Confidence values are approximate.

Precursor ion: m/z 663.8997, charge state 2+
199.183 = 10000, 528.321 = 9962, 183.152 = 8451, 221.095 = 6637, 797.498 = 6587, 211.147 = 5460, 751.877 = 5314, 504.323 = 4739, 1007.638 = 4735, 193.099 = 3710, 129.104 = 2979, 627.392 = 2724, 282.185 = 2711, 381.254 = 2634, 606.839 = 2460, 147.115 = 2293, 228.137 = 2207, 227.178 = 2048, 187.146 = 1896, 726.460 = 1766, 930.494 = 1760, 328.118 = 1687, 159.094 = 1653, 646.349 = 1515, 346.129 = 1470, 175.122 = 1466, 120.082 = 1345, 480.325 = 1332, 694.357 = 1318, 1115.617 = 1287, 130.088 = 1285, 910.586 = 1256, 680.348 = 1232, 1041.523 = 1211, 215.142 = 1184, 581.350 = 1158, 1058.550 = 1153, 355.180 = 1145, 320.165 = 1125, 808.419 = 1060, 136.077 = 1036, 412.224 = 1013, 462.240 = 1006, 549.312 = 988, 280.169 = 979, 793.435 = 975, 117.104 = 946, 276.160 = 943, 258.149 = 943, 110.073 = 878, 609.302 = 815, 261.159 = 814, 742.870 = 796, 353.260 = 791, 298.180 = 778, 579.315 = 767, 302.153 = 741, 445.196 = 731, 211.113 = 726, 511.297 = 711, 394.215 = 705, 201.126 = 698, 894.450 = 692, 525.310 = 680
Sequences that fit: {"GYVPIAVVPGLNK": "confident, 99%"}
Modifications: none
Theoretical neutral mass: 1325.7707 Da
Mass error: +10.6 ppm
Cleavages seen: 9 of 12
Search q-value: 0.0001
Organism: Leuconostoc gelidum
Measured neutral mass: 1325.785 Da
Order taken from the database: G1-Y2, P9-L11
Assigned peaks:
mz,ion
129.10,y1-H2O+
130.09,y1-NH3+
136.08,immonium Y
147.12,y1+
193.10,a2+
221.10,b2+
261.16,y2+
282.19,int(PIA)
302.15,b3-H2O+
320.17,b3+
381.25,int(VPIA)
480.33,int(PIAVV)
504.32,y10++
511.30,y5-NH3+
528.32,y5+
627.39,y6+
726.46,y7+
797.50,y8+
910.59,y9+
1007.64,y10+

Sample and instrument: Experimental condition: material: bacterial cells; medium: meat simulation medium; time: exponential growth phase. Enzymatic digestion was performed using trypsin. Setup: Q Exactive HF-X, HCD.